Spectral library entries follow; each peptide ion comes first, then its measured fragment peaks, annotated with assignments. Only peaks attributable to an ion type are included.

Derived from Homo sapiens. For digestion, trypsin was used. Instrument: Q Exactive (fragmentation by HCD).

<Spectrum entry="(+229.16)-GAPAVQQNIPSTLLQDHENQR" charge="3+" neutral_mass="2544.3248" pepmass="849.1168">
<m_z>175.12 230.17 243.11 257.12 358.23 498.33 526.32 546.26 597.39 625.39 683.32 753.44 798.35 881.51 926.41 995.55 1039.49 1108.64 1340.66 1437.71</m_z>
<i>0.072 0.286 0.123 0.073 0.280 0.098 1.000 0.075 0.112 0.968 0.708 0.543 0.092 0.114 0.085 0.319 0.090 0.083 0.078 0.929</i>
<label>"y1" "tag ion" "internal QN" "internal QQ" "b2" "a4" "b4" "y4" "a5" "b5" "y5" "b6" "y6" "b7" "y7" "b8" "y8" "b9" "y11" "y12"</label>
</Spectrum>
Chance of being right: 0.99